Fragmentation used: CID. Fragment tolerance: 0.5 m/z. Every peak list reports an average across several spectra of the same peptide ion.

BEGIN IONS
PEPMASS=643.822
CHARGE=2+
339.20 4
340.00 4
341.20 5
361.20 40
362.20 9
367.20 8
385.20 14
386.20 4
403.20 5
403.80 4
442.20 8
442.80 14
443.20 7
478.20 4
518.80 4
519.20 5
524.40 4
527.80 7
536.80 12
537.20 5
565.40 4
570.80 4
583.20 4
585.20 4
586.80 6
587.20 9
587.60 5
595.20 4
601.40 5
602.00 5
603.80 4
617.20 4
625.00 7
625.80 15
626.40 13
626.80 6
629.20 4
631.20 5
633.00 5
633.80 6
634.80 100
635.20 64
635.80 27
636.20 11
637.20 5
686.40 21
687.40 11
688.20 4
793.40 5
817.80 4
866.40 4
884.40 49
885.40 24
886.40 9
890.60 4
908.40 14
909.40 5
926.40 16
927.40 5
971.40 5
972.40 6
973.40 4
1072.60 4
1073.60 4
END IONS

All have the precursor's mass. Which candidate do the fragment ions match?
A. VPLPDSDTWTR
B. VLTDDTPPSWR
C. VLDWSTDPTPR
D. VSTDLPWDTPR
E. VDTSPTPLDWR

Candidate E, VDTSPTPLDWR.

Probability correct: 99%
Fragment ions: 361.20 y2; 686.40 y5; 884.40 y7; 442.80 y7(2+); 971.40 y8; 1072.60 y9; 536.80 y9(2+); 403.20 b4; 601.40 b6; 926.40 b9; 866.40 y7-H2O; 385.20 b4-H2O; 583.20 b6-H2O; 793.40 b8-H2O; 908.40 b9-H2O; 634.80 p-H2O(2+); 362.20 y2+i; 386.20 b4-H2O+i; 687.40 y5+i; 885.40 y7+i; 909.40 b9-H2O+i; 927.40 b9+i